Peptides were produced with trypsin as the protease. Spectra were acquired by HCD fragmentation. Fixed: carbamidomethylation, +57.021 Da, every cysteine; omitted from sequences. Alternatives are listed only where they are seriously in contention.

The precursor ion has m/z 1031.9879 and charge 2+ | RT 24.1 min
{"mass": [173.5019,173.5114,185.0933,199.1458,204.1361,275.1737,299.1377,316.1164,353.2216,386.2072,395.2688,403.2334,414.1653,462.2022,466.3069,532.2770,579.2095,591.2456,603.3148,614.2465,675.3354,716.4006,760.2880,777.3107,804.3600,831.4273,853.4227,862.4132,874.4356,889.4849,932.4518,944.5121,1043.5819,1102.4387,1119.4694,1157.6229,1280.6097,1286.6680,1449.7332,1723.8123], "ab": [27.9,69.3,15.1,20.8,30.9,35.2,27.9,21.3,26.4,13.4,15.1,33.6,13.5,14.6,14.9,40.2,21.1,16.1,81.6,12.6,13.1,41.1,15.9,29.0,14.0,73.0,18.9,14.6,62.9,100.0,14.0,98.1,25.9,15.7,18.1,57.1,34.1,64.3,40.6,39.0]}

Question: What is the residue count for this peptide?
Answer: It contains 19 residues.

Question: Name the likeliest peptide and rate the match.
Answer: AEDPSNYENVIDIAEQAGK [99%]

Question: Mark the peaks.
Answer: 185.0933 [PS internal]; 204.1361 [y2]; 275.1737 [y3]; 299.1377 [PSN internal]; 316.1164 [b3]; 386.2072 [y4-NH3]; 403.2334 [y4]; 414.1653 [DPSN internal]; 462.2022 [PSNY internal]; 532.2770 [y5]; 591.2456 [PSNYE internal]; 603.3148 [y6]; 614.2465 [b6]; 716.4006 [y7]; 760.2880 [b7-NH3]; 777.3107 [b7]; 831.4273 [y8]; 874.4356 [y16 2+]; 944.5121 [y9]; 1043.5819 [y10]; 1102.4387 [b10-NH3]; 1119.4694 [b10]; 1157.6229 [y11]; 1286.6680 [y12]; 1449.7332 [y13]

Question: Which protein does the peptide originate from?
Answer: Clathrin heavy chain (CHC1, P22137), residues 1137 to 1155.

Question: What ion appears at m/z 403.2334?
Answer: m/z 403.2334 is due to y4, that is, the last 4 residues (QAGK), charge 1+.

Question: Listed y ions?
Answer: y2, y3, y4, y5, y6, y7, y8, y9, y10, y11, y12, y13 and y16.